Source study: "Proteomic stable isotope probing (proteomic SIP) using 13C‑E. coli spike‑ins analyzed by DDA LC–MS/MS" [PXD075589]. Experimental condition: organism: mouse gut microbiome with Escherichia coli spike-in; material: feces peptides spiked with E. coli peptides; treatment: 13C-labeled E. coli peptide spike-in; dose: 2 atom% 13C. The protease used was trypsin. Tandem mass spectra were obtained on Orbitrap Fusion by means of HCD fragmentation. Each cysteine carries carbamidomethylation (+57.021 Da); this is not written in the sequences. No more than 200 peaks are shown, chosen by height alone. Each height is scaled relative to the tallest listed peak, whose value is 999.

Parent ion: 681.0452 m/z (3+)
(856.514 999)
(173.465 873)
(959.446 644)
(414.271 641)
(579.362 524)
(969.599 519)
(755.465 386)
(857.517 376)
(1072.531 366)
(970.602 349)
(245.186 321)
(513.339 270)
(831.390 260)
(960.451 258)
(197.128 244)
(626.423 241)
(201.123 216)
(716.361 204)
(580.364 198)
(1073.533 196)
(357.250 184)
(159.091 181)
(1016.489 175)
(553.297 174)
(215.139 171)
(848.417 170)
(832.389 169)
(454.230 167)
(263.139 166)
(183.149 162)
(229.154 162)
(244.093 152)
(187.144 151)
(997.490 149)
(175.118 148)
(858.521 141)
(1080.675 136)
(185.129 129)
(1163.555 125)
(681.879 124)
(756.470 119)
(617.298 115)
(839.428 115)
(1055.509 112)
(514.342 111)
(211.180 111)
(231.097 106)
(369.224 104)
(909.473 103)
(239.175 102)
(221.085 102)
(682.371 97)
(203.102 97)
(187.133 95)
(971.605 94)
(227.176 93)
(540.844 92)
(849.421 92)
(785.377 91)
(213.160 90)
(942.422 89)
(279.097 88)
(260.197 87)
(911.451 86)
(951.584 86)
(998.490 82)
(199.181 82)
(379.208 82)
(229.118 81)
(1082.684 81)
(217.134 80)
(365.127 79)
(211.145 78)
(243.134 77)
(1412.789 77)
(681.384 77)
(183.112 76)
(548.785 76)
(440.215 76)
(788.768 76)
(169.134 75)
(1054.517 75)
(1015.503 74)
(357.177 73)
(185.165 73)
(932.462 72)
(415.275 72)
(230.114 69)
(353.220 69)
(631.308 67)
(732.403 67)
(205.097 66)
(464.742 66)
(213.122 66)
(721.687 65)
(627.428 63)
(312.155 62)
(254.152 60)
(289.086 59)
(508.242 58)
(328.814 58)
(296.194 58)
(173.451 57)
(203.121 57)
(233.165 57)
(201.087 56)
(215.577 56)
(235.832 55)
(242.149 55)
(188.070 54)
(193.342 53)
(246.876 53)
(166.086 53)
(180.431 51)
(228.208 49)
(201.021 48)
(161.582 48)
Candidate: VPNELYDQILTELVGPIK
Certainty: firm
Modified residues: none | Intensity explained: 56% | Bonds covered: 14 of 17 | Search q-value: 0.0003 | Order not shown by the fragments: V1-P2, N3-E4, I17-K18
Peak annotations: a2 = 169.13, int PI-CO = 183.15, int LV-CO = 185.17, int LT-CO = 187.14, b2 = 197.13, int IL-CO = 199.18, int TE-CO = 203.10, int PI = 211.15, int LV = 213.16, int LT = 215.14, int IL = 227.18, int TE = 231.10, int QI = 242.15, int EL = 243.13, int NE = 244.09, int VGP = 254.15, y2 = 260.20, int YD = 279.10, int NEL = 357.18, y3 = 357.25, y4 = 414.27, y4 M+1 = 415.28, b4 = 440.22, int PNEL = 454.23, y5 = 513.34, y5 M+1 = 514.34, b5 = 553.30, y6 = 626.42, y6 M+1 = 627.43, b6 = 716.36, y7 = 755.47, y7 M+1 = 756.47, b7 = 831.39, b7 M+1 = 832.39, y8 = 856.51, y8 M+1 = 857.52, y8 M+2 = 858.52, b8-NH3 = 942.42, y9-H2O = 951.58, b8 = 959.45, b8 M+1 = 960.45, y9 = 969.60, y9 M+1 = 970.60, y9 M+2 = 971.61, b9-H2O = 1054.52, b9-NH3 = 1055.51, b9 = 1072.53, b9 M+1 = 1073.53, y10 = 1082.68